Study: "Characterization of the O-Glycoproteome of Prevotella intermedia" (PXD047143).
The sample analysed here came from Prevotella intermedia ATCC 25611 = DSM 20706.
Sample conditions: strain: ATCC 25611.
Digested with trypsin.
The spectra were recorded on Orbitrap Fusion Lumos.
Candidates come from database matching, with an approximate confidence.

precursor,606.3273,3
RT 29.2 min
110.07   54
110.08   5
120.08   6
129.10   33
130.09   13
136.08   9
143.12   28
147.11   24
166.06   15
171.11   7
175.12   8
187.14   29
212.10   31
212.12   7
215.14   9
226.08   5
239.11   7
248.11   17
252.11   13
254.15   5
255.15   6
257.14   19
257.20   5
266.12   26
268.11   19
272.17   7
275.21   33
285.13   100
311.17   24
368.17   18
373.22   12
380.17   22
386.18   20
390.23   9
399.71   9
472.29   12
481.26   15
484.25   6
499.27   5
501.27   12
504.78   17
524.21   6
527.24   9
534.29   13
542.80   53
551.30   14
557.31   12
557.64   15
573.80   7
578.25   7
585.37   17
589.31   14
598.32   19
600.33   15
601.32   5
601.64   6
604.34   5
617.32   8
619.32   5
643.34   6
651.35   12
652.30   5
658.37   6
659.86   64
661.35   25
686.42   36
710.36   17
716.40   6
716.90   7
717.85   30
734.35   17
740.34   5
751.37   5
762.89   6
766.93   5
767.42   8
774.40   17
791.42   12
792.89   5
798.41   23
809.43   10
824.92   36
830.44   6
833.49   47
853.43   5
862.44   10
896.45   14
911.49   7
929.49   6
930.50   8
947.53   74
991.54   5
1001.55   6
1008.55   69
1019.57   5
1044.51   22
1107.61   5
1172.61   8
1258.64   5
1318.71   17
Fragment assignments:
- y(1), 147.11
- y(2), 275.21
- y(3), 390.23
- y(6), 661.35
- y(7), 798.41
- y(7) 2+, 399.71
- y(8), 911.49
- y(9), 1008.55
- y(9) 2+, 504.78
- y(10), 1107.61
- y(12), 1318.71
- y(12) 2+, 659.86
- y(13) 2+, 716.40
- y(14) 2+, 766.93
- y(15) 3+, 557.31
- b(2), 285.13
- b(3), 386.18
- b(4), 499.27
- b(6), 710.36
- b(7), 809.43
- b(9), 1019.57
- y(1)-H2O, 129.10
- y(1)-NH3, 130.09
- y(2)-H2O, 257.20
- y(6)-H2O, 643.34
- y(12)-NH3 2+, 651.35
- b(3)-H2O, 368.17
- b(4)-H2O, 481.26
- b(7)-H2O, 791.42
- b(9)-H2O, 1001.55
- b(14)-H2O 2+, 762.89
- a(2), 257.14
- precursor-H2O 3+, 600.33
- int(TI-CO), 187.14
- int(PN), 212.10
- int(TI), 215.14
- int(HT), 239.11
- int(PNV), 311.17
- int(PLHGVD), 619.32
- int(PNVPLH), 658.37
- imm(H), 110.07
- imm(F), 120.08
- y(15) 3+ M+1, 557.64
- y(13) 2+ M+1, 716.90
Hits:
1. FHTIPNVPLHGVDDKK [0.99]
Elemental formula: C83H129N23O23
Error: -1.7 ppm
Intensity explained: 51%
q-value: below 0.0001
From protein: Probable dual-specificity RNA methyltransferase RlmN (rlmN, A0A2G8I5A5)
Neutral mass: 1815.960 Da
Order not shown by the fragments: P5-N6, G11-D13